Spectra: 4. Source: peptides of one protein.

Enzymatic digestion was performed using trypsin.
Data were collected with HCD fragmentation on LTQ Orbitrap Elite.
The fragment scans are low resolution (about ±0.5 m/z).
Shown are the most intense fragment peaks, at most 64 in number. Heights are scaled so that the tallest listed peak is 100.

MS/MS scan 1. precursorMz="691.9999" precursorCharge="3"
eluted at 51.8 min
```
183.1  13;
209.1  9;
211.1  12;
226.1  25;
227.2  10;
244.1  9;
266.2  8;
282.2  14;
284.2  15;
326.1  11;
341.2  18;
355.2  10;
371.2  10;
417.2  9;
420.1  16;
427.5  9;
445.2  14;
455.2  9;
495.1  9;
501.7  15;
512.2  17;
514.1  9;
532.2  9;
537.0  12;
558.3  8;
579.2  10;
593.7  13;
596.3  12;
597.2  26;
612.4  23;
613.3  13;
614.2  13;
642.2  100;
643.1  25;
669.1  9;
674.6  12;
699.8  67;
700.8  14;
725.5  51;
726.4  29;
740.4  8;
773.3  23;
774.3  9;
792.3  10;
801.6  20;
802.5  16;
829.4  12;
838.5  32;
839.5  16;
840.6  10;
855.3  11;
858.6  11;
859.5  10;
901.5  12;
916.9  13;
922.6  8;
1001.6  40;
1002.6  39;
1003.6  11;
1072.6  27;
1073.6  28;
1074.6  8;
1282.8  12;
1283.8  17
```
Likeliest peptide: ENDNGFDPLAYIIEQAHK
Match confidence: 99%
Identified fragments: 226.1 (b2-H2O), 244.1 (b2), 266.2 (y2-H2O), 284.2 (y2), 341.2 (b3-H2O), 355.2 (y3), 455.2 (b4-H2O), 512.2 (b5-H2O), 537.0 (y9^2), 612.4 (y5), 642.2 (y11^2), 699.8 (y12^2), 725.5 (y6), 726.4 (y6 13C), 792.3 (b7), 801.6 (y14^2), 838.5 (y7), 839.5 (y7 13C), 858.6 (y15^2), 1001.6 (y8), 1072.6 (y9), 1073.6 (b10), 1074.6 (b10 13C), 1282.8 (y11)

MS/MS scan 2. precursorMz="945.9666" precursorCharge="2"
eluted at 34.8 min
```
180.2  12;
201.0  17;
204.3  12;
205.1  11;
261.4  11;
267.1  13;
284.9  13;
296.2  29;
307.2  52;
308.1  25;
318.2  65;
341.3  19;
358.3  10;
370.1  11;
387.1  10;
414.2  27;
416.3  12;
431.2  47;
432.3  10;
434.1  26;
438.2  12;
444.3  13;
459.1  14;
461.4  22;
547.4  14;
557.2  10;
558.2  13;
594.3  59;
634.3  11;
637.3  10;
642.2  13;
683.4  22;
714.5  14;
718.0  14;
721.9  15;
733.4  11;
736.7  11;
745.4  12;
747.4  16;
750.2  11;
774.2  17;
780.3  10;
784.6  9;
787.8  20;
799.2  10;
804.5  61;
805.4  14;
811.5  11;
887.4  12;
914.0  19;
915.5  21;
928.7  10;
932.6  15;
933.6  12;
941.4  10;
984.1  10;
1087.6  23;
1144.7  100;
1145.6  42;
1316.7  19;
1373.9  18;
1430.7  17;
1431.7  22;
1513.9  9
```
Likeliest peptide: ISIM(ox)GGGDPDQPIYLNGK
Match confidence: 99%
Identified fragments: 201.0 (b2), 204.3 (y2), 296.2 (b3-H2O), 318.2 (y3), 414.2 (y4-NH3), 431.2 (y4), 432.3 (y4 13C), 461.4 (b4), 547.4 (a6), 557.2 (b6-H2O), 594.3 (y5), 747.4 (b8), 804.5 (y7), 805.4 (y7 13C), 915.5 (y8-NH3), 932.6 (y8), 941.4 (b10-H2O), 1087.6 (b11), 1144.7 (y10), 1145.6 (y10 13C), 1316.7 (y12), 1430.7 (y14)

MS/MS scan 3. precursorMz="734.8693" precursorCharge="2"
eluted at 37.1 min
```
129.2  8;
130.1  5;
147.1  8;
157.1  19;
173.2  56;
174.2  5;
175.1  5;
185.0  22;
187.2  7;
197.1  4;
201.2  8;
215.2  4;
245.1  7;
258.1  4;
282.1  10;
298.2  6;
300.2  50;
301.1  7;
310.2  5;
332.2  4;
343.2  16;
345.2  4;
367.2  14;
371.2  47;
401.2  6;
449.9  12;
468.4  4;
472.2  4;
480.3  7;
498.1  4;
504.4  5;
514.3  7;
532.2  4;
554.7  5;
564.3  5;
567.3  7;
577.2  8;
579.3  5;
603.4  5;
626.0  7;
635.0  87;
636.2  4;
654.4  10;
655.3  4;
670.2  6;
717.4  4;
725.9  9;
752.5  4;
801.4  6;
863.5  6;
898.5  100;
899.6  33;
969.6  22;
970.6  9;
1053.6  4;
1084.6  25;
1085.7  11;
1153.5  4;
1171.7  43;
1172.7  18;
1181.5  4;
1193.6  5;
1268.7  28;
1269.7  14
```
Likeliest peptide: SIPSDAPFSSIGYK
Match confidence: 99%
Identified fragments: 129.2 (y1-H2O), 147.1 (y1), 173.2 (a2), 201.2 (b2), 298.2 (b3), 310.2 (y2), 367.2 (y3 or b4-H2O), 449.9 (y8^2), 480.3 (y4), 567.3 (y5), 635.0 (y12^2), 654.4 (y6), 655.3 (y6 13C), 725.9 (parent-H2O^2), 801.4 (y7), 898.5 (y8), 899.6 (y8 13C), 969.6 (y9), 970.6 (y9 13C), 1084.6 (y10), 1085.7 (y10 13C), 1153.5 (y11-H2O), 1171.7 (y11), 1172.7 (y11 13C), 1268.7 (y12), 1269.7 (y12 13C)

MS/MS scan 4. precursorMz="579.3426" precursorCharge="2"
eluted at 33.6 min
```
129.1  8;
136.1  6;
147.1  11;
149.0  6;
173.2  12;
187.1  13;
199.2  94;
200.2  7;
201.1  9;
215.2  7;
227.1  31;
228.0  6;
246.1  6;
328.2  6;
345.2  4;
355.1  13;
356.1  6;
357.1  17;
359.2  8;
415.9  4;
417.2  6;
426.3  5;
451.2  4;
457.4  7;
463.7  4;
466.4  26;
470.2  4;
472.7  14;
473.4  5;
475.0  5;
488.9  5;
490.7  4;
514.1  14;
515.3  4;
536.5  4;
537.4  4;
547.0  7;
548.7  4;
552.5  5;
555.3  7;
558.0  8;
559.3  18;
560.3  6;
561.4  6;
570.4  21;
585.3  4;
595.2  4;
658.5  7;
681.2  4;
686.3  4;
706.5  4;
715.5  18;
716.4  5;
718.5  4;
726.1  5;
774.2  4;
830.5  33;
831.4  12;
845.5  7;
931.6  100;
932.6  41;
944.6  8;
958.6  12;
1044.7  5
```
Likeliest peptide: LITDGVAEIVK
Match confidence: 99%
Identified fragments: 129.1 (y1-H2O), 147.1 (y1), 199.2 (a2), 227.1 (b2), 246.1 (y2), 328.2 (b3), 359.2 (y3), 466.4 (y9^2), 470.2 (y4-H2O), 559.3 (y5), 560.3 (y5 13C), 570.4 (parent-H2O^2), 658.5 (y6), 715.5 (y7), 716.4 (y7 13C), 830.5 (y8), 831.4 (y8 13C), 931.6 (y9), 932.6 (y9 13C), 1044.7 (y10)

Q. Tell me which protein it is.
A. MurNAc-LAA domain-containing protein (Ccel_2221, B8I4Q9, Ruminiclostridium cellulolyticum).

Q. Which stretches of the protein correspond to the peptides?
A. ENDNGFDPLAYIIEQAHK (120-137), LITDGVAEIVK (199-209), ISIMGGGDPDQPIYLNGK (452-469), SIPSDAPFSSIGYK (749-762).

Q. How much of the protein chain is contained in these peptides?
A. 61 of 997 residues (6%).